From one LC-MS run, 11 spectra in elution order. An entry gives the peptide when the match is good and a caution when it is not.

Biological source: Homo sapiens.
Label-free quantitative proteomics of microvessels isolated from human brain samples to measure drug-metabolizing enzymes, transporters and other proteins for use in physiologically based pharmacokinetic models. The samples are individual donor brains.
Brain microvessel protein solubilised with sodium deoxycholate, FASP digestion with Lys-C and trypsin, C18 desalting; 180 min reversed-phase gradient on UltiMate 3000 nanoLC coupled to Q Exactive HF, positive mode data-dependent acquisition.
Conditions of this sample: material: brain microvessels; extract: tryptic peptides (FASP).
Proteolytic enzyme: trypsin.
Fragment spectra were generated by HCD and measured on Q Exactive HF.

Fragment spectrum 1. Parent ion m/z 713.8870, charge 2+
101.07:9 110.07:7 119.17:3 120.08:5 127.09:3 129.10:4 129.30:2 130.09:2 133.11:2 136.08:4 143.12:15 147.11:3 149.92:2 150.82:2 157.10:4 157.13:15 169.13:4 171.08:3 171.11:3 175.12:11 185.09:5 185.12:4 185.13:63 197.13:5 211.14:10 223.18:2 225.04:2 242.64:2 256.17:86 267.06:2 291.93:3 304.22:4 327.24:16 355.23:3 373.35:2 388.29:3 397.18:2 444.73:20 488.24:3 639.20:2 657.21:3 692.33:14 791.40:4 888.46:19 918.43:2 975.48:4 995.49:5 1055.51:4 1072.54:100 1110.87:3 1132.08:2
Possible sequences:
* ALAVPSPVSNSASAR - very strong, 99%
Calculated mass: 1425.7576 Da
Bonds covered: 8 of 14
Residues whose order the peaks leave open: A1-L2, S9-A14
Peak identities:
  175.12 y1
  692.33 y7
  791.40 y8
  888.46 y9
  444.73 y9^2
  975.48 y10
  488.24 y10^2
  1072.54 y11
  185.13 b2
  256.17 b3
  355.23 b4
  1055.51 y11-NH3
  157.13 a2
  327.24 a4
  143.12 int. AV-CO
  157.10 int. PS-CO
  169.13 int. VP-CO
  171.11 int. AV
  185.09 int. PS
  197.13 int. VP

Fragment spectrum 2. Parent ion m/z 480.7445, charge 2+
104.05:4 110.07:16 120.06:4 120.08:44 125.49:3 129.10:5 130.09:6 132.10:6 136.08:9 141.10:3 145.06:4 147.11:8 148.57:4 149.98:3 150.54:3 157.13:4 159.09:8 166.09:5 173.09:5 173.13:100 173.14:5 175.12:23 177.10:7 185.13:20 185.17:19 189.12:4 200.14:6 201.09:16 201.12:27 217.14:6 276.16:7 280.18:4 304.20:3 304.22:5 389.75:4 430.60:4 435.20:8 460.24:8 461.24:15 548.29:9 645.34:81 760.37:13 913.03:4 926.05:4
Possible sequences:
* SLDPLMER - very strong, 99%
Calculated mass: 959.4746 Da
Bonds covered: 5 of 7
Residues whose order the peaks leave open: S1-L2, M6-E7
Peak identities:
  175.12 y1
  435.20 y3
  548.29 y4
  645.34 y5
  760.37 y6
  201.12 b2
  173.13 a2
  104.05 immonium M

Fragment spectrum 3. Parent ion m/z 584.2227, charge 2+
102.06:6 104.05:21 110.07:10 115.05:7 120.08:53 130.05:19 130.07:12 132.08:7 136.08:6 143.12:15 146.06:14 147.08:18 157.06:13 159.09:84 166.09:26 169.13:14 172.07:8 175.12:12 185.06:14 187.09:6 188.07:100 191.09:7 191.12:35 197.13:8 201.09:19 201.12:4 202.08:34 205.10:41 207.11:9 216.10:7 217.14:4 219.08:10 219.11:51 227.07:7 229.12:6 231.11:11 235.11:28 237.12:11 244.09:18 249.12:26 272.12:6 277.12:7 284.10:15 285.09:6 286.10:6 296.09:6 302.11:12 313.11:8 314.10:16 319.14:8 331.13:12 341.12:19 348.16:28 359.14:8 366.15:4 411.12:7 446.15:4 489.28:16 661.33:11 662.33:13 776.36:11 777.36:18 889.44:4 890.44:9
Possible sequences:
* SNEDQSMGNW - very strong, 99%
Calculated mass: 1166.4299 Da
Bonds covered: 5 of 9
Residues whose order the peaks leave open: S1-N2, Q5-G8
Peak identities:
  205.10 y1
  319.14 y2
  202.08 b2
  331.13 b3
  446.15 b4
  187.09 y1-H2O
  302.11 y2-NH3
  359.14 y3-NH3
  185.06 b2-NH3
  313.11 b3-H2O
  314.10 b3-NH3
  102.06 immonium E
  104.05 immonium M
  159.09 immonium W

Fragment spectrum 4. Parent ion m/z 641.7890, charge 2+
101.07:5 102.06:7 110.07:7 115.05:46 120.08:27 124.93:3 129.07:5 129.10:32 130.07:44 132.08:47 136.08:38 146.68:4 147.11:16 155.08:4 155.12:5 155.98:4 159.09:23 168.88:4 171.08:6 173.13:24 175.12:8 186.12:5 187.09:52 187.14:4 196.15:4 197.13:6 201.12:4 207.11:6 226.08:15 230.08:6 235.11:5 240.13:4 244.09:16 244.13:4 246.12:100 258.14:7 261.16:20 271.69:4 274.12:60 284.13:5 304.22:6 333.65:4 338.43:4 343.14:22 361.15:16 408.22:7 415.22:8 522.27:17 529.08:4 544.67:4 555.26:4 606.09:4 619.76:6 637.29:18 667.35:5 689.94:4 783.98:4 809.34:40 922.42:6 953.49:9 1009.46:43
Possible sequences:
* SWSIGDDNFNK - very strong, 99%
Calculated mass: 1281.5626 Da
Bonds covered: 8 of 10
Residues whose order the peaks leave open: S1-W2, G5-D6
Peak identities:
  147.11 y1
  261.16 y2
  408.22 y3
  522.27 y4
  637.29 y5
  809.34 y7
  922.42 y8
  1009.46 y9
  274.12 b2
  361.15 b3
  129.10 y1-H2O
  244.13 y2-NH3
  343.14 b3-H2O
  246.12 a2
  173.13 int. SI-CO
  201.12 int. SI
  230.08 int. DN
  240.13 int. SIG-H2O
  258.14 int. SIG
  120.08 immonium F
  159.09 immonium W

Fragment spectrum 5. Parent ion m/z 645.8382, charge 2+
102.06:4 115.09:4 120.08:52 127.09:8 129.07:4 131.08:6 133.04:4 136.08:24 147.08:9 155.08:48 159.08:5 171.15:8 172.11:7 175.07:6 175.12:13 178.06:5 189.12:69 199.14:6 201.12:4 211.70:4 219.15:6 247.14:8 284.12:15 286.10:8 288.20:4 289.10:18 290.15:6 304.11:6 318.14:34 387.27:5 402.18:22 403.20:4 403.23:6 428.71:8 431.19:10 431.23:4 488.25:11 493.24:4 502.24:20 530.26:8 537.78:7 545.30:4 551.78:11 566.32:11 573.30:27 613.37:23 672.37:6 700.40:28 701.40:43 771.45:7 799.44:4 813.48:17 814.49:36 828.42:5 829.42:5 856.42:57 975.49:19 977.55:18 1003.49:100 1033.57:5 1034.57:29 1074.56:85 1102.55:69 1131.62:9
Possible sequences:
* SSELRPGEFVVA - very strong, 99%
Calculated mass: 1289.6616 Da
Bonds covered: 6 of 11
Residues whose order the peaks leave open: L4-R5, P6-E8, V11-A12
Peak identities:
  189.12 y2
  175.07 b2
  304.11 b3
  573.30 b5
  856.42 b8
  428.71 b8^2
  1003.49 b9
  502.24 b9^2
  1102.55 b10
  551.78 b10^2
  286.10 b3-H2O
  493.24 b9-H2O^2
  147.08 a2
  545.30 a5
  828.42 a8
  975.49 a9
  1074.56 a10
  284.12 int. PGE
  431.19 int. PGEF
  530.26 int. PGEFV
  102.06 immonium E
  120.08 immonium F
  829.42 a8 13C

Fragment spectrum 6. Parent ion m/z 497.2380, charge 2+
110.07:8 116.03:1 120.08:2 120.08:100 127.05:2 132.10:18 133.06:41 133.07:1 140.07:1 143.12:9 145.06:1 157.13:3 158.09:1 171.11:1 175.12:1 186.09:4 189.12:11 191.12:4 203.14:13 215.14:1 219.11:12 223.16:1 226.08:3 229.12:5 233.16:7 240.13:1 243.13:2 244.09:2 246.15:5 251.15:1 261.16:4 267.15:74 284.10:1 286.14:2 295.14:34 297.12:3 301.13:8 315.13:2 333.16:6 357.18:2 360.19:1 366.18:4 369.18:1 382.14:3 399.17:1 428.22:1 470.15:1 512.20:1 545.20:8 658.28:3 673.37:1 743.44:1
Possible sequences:
* YHEDIFGL - moderate, 75%
Peak identities:
  132.10 y1
  189.12 y2
  301.13 b2
  545.20 b4
  658.28 b5
  171.11 y2-H2O
  382.14 int. HED
  110.07 immonium H
  120.08 immonium F

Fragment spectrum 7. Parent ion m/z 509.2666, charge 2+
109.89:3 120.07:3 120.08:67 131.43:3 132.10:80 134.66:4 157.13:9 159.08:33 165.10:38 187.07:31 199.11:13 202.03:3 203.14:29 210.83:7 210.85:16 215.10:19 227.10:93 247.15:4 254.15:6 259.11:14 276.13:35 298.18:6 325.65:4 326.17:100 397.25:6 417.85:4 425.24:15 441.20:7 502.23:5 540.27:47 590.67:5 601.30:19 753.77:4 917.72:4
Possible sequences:
* FQPEVVDAL - very strong, 99%
Calculated mass: 1016.5179 Da
Bonds covered: 5 of 8
Residues whose order the peaks leave open: F1-Q2, P3-E4, V6-D7
Peak identities:
  132.10 y1
  203.14 y2
  276.13 b2
  502.23 b4
  601.30 b5
  259.11 b2-NH3
  326.17 int. PEV
  425.24 int. PEVV
  540.27 int. PEVVD
  120.08 immonium F

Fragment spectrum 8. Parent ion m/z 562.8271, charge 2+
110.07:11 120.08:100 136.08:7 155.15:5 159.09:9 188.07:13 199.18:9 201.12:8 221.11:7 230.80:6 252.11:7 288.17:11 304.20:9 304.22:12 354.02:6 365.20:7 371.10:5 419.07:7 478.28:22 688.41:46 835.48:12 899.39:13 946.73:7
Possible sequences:
* HNIIPIFAVT - very strong, 99%
Calculated mass: 1123.6390 Da
Bonds covered: 6 of 9
Residues whose order the peaks leave open: H1-N2, A8-T10
Peak identities:
  252.11 b2
  365.20 b3
  478.28 b4
  288.17 b5^2
  688.41 b6
  835.48 b7
  201.12 y2-H2O
  110.07 immonium H
  120.08 immonium F

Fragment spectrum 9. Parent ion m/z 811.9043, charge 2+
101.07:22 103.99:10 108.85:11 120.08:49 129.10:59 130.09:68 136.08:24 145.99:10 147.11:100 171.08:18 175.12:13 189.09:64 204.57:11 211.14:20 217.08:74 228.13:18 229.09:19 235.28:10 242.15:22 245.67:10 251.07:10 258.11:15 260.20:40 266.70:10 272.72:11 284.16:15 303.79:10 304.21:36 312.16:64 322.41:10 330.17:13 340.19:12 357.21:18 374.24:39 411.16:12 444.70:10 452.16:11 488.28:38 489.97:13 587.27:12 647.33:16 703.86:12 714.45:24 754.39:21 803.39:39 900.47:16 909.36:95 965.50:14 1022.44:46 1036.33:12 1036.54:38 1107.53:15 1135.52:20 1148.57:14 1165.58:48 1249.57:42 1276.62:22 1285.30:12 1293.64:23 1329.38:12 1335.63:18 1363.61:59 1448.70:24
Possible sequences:
* DTLQEANDILNNLK and a sodium ion in place of a proton (+21.982 Da), position not fixed by the fragments - strong, 90%
Peak identities:
  147.11 y1
  260.20 y2
  374.24 y3
  488.28 y4
  714.45 y6
  965.50 y8
  1036.54 y9
  1165.58 y10
  1293.64 y11
  647.33 y11^2
  703.86 y12^2
  754.39 y13^2
  217.08 b2
  330.17 b3
  587.27 b5
  909.36 b8
  1022.44 b9
  1135.52 b10
  1249.57 b11
  1363.61 b12
  129.10 y1-H2O
  130.09 y1-NH3
  357.21 y3-NH3
  1148.57 y10-NH3
  1276.62 y11-NH3
  312.16 b3-H2O
  189.09 a2
  1107.53 a10
  803.39 p-NH3^2
  228.13 int. LN
  229.09 int. NN
  242.15 int. LQ
  258.11 int. QE
  101.07 immonium Q

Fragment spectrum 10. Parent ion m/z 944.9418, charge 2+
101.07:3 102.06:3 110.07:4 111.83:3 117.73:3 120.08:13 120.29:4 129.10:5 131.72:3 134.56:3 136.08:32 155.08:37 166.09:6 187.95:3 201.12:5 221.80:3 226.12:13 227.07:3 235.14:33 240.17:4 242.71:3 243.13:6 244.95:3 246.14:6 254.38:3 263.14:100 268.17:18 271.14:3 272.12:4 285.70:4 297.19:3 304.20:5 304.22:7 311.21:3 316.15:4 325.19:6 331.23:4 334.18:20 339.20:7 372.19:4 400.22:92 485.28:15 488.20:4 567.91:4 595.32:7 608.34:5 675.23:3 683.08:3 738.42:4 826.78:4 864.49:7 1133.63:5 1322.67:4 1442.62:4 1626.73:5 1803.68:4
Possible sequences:
* VYALDETWHPDLGEPF - very weak, 35%
Peak identities:
  166.09 y1
  1442.62 y12
  263.14 b2
  334.18 b3
  1626.73 b14
  235.14 a2
  102.06 immonium E
  110.07 immonium H
  120.08 immonium F
  136.08 immonium Y

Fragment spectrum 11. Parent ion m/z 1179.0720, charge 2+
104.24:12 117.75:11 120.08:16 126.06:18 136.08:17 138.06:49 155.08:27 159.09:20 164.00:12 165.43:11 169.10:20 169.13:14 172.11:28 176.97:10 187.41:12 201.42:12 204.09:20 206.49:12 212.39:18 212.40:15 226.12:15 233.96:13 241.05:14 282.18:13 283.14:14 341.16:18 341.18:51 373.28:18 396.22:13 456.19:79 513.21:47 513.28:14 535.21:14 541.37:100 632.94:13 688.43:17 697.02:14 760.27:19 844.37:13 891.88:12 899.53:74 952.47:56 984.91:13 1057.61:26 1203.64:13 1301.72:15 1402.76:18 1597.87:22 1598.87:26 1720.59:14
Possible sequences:
* C[Carbamidomethyl]SGPGWDPVTGWGTPNFPALLK - strong, 90%
Calculated mass: 2356.1310 Da
Bonds covered: 6 of 21
Residues whose order the peaks leave open: C1-D7, P8-W12, G13-T14, P15-N16, P18-A19, L20-K22
Peak identities:
  373.28 y3
  541.37 y5
  688.43 y6
  899.53 y8
  1057.61 y10
  1597.87 y15
  760.27 b7
  282.18 int. PAL
  341.16 int. PGW
  456.19 int. PGWD
  120.08 immonium F
  159.09 immonium W
  1598.87 y15 13C